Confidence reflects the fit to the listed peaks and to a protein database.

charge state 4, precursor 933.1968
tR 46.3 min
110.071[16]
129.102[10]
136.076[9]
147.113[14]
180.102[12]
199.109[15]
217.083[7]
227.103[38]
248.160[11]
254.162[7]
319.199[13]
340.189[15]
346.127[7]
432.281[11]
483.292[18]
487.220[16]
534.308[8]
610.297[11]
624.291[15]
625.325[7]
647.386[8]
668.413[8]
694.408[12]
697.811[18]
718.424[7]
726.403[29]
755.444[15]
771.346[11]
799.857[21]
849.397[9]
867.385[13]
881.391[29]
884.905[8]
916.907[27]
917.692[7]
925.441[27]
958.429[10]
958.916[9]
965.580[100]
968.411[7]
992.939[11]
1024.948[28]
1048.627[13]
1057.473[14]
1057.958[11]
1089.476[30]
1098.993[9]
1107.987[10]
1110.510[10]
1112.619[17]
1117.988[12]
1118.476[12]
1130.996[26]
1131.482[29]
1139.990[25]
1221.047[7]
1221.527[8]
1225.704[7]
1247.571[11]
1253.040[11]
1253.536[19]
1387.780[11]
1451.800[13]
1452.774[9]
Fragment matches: 965.58 = y9, 227.10 = internal PE, 1089.48 = b20++, 726.40 = y13++, 881.39 = b16++, 1131.48 = b21-NH3++, 1024.95 = b19++, 916.91 = b17++, 925.44 = b9, 1131.00 = b21-H2O++, 1139.99 = b21++, 799.86 = b15++, 1253.54 = b23++ 13C, 483.29 = y9++, 697.81 = b13++, 1112.62 = y10, 110.07 = imm H, 340.19 = internal PEL, 755.44 = y7, 624.29 = b12++, 199.11 = internal TP, 147.11 = y1, 1451.80 = y13, 319.20 = y3, 694.41 = y13-CH4SO++, 1247.57 = b12, 1253.04 = b23++, 248.16 = y2, 432.28 = y4, 771.35 = b14++, 129.10 = y1-H2O, 958.43 = b18-H2O++, 1110.51 = b11, 958.92 = b18-NH3++, 136.08 = imm Y, 534.31 = internal PLSHV, 668.41 = y6, 647.39 = internal PLSHVL, 254.16 = b2, 1225.70 = y11, 217.08 = internal TD, 346.13 = internal TDE, 625.33 = b5
Peptide matches:
#1 RPEEIGAGDQGHM[+15.9949]FGYATDETPELM[+15.9949]PLSHVLATK - confident, 99%
Elemental formula: C161H249N43O55S2
Theoretical neutral mass: 3728.7451 Da
Mass error: +3.5 ppm
Explained intensity: 78%
Backbone bonds with an ion: 22 of 33
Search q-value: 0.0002
Neutral mass: 3728.758 Da

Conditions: The peptides result from digestion with trypsin. Which fragmentation method? HCD.